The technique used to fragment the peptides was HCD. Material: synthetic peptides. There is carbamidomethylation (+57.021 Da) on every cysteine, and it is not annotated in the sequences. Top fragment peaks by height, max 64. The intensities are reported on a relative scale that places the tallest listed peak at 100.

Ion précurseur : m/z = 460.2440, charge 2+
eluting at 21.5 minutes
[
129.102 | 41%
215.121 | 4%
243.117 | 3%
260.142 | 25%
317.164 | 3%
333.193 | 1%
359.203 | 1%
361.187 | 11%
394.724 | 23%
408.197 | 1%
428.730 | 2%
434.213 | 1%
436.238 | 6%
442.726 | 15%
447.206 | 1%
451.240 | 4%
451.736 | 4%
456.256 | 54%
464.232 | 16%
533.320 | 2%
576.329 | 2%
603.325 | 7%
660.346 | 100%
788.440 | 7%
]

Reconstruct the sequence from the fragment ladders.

Charge 2+ and m/z 460.2440 put the neutral mass of the precursor at 918.473 Da.

Stepping through the y ions from the C-terminus, beginning from water plus a proton (19.018):
y 359.203: +340.185 = a gap, not read here
y 456.256: +97.053 = P
y 603.325: +147.069 = F
y 660.346: +57.021 = G
y 788.440: +128.094 = K
Intact peptide (MH+) less the final y ion: 131.04 = M

The b ladder begins at 1.007 (a proton) and is read from the N-terminus:
b2 260.142: +259.135 = a gap (could be K + M, in either order)
b3 317.164: +57.022 = G
b4 464.232: +147.068 = F

These singly charged ions give only part of the sequence: MKGFP<340.185>.

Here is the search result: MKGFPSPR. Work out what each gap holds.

Gap 340.185 -> SPR (340.186)
The whole peptide comes to 918.475 Da, against 918.473 measured.

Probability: 0.99
Fragment annotation:
  660.346 y6
  456.256 y4
  260.142 b2
  394.724 y7²⁺
  464.232 b4
  788.440 y7
  603.325 y5
  436.238 a4
  451.736 precursor-NH3²⁺
  451.240 precursor-H2O²⁺
  243.117 b2-NH3
  317.164 b3
  333.193 internal KGF
  447.206 b4-NH3
  359.203 y3